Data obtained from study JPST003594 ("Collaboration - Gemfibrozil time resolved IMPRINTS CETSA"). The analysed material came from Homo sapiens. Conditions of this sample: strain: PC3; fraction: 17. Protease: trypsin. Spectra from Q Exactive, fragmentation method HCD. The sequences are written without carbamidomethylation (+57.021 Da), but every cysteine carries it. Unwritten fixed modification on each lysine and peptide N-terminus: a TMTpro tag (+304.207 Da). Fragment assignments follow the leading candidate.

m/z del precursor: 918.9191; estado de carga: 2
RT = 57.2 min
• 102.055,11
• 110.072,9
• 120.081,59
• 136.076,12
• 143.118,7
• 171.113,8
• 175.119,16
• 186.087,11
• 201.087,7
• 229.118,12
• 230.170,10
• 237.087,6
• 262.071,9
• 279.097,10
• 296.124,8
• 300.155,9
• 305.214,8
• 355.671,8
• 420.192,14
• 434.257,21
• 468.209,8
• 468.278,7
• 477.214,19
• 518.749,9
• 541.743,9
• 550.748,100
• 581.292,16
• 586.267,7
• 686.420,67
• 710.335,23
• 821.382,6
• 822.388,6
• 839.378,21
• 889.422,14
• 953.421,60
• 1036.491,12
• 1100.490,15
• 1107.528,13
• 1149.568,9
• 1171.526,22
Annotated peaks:
  102.055 imm(E)
  120.081 imm(F)
  136.076 imm(Y)
  279.097 y2-NH3
  296.124 y2
  300.155 internal-AVE
  305.214 cleaved tag
  434.257 b1
  581.292 b2
  710.335 b3
  839.378 b4
  889.422 b5-CH4SO
  953.421 b5
  1036.491 b6-CH4SO
  1100.490 b6
  1107.528 b7-CH4SO
  1171.526 b7
Sequence: EM(+15.99)EENFAVEAANY, probability 0.99
Formula: C73[13C]7H118N16[15N]2O29S; Calculated monoisotopic mass: 1835.8208 Da; Precursor error: +1.5 ppm; Explained intensity: 48%; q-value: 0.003; Protein match: Vimentin (VIM, P08670); Position in protein: 346-358; Protein's organism: Homo sapiens; Observed mass: 1835.824 Da; Peptide ends: one end was not made by the enzyme; Order taken from the database: V8-A11, N12-Y13